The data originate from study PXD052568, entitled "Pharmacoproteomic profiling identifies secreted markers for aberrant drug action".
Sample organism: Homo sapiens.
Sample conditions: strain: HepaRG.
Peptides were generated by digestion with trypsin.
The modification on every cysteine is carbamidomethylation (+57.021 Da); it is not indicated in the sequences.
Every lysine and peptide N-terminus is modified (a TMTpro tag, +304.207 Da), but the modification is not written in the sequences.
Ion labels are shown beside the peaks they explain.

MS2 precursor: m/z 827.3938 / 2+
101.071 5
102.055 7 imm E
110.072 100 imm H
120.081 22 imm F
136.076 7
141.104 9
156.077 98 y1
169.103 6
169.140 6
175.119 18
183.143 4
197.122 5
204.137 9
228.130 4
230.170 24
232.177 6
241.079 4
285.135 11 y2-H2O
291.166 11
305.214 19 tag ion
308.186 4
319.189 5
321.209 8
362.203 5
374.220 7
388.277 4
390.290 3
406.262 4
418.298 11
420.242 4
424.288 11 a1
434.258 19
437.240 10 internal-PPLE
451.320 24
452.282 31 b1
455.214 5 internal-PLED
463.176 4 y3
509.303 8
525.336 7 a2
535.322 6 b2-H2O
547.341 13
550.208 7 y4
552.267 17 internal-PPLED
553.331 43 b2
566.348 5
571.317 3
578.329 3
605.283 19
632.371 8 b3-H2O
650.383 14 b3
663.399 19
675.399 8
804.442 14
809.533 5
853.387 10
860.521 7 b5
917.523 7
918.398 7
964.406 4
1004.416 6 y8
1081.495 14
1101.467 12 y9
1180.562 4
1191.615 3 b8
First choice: FTPPLEDSCFH
Match confidence: 90%
PTMs: only the fixed ones; Elemental formula: C69[13C]7H109N15[15N]2O22S; Calculated mass: 1652.7829 Da; Mass error: -6.0 ppm; Explained intensity: 55%; Bond coverage: 7 of 10; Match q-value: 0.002; Protein: Epoxide hydrolase 1 (EPHX1, P07099); Protein's organism: Homo sapiens; Cleavage: one end was not made by the enzyme; Order taken from the database: P4-L5, E6-D7, C9-F10